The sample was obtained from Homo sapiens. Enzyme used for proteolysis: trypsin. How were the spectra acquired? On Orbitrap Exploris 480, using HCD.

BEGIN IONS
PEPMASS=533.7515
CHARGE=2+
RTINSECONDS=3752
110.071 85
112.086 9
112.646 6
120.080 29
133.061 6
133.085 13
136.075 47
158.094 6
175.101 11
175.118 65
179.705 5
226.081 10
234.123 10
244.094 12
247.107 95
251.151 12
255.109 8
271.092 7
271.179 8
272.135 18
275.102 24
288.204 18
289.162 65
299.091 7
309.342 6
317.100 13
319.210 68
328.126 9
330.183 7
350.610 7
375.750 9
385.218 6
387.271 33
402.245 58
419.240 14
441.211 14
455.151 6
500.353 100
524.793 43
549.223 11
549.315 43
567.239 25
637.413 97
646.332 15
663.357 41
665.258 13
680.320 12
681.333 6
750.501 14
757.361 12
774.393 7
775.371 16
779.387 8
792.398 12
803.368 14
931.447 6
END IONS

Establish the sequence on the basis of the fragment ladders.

At charge 2+, a precursor m/z of 533.7515 gives a neutral mass of 1065.488 Da.

With water plus a proton (19.018) as the starting point, the y ladder from the C-terminus reads:
y1 175.118: +156.100 = R
y2 289.162: +114.044 = N
y3 402.245: +113.083 = L/I
y4 549.315: +147.070 = F
y5 663.357: +114.042 = N
y6 792.398: +129.041 = E
Mass difference, last y ion to MH+: 274.10 = a gap of unknown composition

Stepping through the b ions from the N-terminus, beginning from a proton (1.007):
b ion 275.102: +274.095 = a gap of unknown composition
b ion 665.258: +390.156 = a gap of unknown composition
Subtracting water and the last b ion from MH+: 383.23 = a gap of unknown composition

Combined: {274.095}ENFLNR. These steps give only the mass of each gap. L is written for L/I.

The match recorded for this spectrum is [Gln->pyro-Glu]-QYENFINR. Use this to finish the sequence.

- [Gln->pyro-Glu]-QY: calculated 274.095, observed 274.095
Peptide mass: 1065.488 Da (calculated).

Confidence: very strong, 99%
Ions assigned:
112.09 immonium R-NH3
120.08 immonium F
136.08 immonium Y
158.09 y1-NH3
175.12 y1
226.08 EN-H2O internal
244.09 EN internal
247.11 a2
272.14 y2-NH3
275.10 b2
289.16 y2
385.22 y3-NH3
402.25 y3
549.32 y4
646.33 y5-NH3
663.36 y5
665.26 b5
774.39 y6-H2O
775.37 y6-NH3
792.40 y6